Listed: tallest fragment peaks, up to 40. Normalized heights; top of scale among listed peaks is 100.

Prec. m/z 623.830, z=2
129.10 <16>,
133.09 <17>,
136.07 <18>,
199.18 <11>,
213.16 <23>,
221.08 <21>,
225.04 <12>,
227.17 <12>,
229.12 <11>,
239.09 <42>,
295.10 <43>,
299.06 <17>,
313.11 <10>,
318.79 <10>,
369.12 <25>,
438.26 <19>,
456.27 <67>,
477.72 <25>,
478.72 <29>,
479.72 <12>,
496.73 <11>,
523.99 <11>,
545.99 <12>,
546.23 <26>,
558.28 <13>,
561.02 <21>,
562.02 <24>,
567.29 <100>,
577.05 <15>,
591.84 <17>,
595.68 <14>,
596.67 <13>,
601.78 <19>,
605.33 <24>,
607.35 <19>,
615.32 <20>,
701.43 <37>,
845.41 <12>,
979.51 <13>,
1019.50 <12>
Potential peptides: {"(-17.03)-QRYDSVINRL": "probable, 90%"}
Calculated mass: 1245.6466 Da | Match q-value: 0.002 | Source protein: Pre-mRNA cleavage complex 2 protein Pcf11 (PCF11, O94913) | Position in protein: 1328-1337 | Protein's organism: Homo sapiens
Peak labels:
136.07,imm(Y)
546.23,b4
558.28,b9++
615.32,p-NH3++
701.43,y6
845.41,b7
979.51,y8

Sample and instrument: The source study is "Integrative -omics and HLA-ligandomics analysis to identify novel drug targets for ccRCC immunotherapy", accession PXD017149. The sample was sourced from Homo sapiens. Recorded for this sample: material: tumor tissue; clinical group: clear cell renal cell carcinoma; extract: HLA class I peptides (W6/32 immunoprecipitation). Digestion enzyme: none used. MS/MS on LTQ Orbitrap, fragmentation by HCD.